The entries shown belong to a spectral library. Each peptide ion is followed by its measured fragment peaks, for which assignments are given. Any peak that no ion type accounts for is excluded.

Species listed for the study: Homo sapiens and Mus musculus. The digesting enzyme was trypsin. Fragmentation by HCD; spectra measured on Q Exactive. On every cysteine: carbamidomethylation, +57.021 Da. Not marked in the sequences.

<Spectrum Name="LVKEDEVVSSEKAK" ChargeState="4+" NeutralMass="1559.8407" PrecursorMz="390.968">
<data>
  <p Mz="129.102" I="1000" annotation="y1-H2O"/>
  <p Mz="130.086" I="139" annotation="y1-NH3"/>
  <p Mz="147.113" I="160" annotation="y1"/>
  <p Mz="185.165" I="284" annotation="a2"/>
  <p Mz="201.124" I="57" annotation="y2-NH3"/>
  <p Mz="213.160" I="88" annotation="b2"/>
  <p Mz="281.662" I="35" annotation="y5^2+"/>
  <p Mz="325.179" I="81" annotation="y6^2+"/>
  <p Mz="346.245" I="82" annotation="y3"/>
  <p Mz="357.214" I="60" annotation="internal VKE"/>
  <p Mz="374.120" I="58" annotation="internal EDE"/>
  <p Mz="374.714" I="90" annotation="y7^2+"/>
  <p Mz="475.286" I="87" annotation="y4"/>
  <p Mz="502.217" I="103" annotation="internal KEDE"/>
  <p Mz="562.322" I="190" annotation="y5"/>
  <p Mz="649.352" I="643" annotation="y6"/>
  <p Mz="714.372" I="76" annotation="b6"/>
  <p Mz="748.419" I="165" annotation="y7"/>
</data>
</Spectrum>
Estimated confidence: 0.99

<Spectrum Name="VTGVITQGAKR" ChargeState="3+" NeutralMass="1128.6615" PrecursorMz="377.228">
<data>
  <p Mz="84.045" I="229" annotation="Imm-Q-NH3"/>
  <p Mz="84.081" I="294" annotation="Imm-K-NH3"/>
  <p Mz="86.097" I="1000" annotation="Imm-L/I"/>
  <p Mz="101.071" I="170" annotation="Imm-Q"/>
  <p Mz="173.129" I="143" annotation="a2"/>
  <p Mz="175.119" I="137" annotation="y1"/>
  <p Mz="201.124" I="99" annotation="b2"/>
  <p Mz="240.135" I="64" annotation="b3-H2O"/>
  <p Mz="258.144" I="111" annotation="b3"/>
  <p Mz="330.694" I="68" annotation="y6^2+"/>
  <p Mz="387.237" I="120" annotation="y7^2+"/>
  <p Mz="431.273" I="104" annotation="y4"/>
  <p Mz="465.280" I="62" annotation="y9^2+"/>
  <p Mz="515.803" I="37" annotation="y10^2+"/>
  <p Mz="559.333" I="61" annotation="y5"/>
  <p Mz="660.380" I="198" annotation="y6"/>
  <p Mz="773.463" I="124" annotation="y7"/>
</data>
</Spectrum>
Estimated confidence: 0.99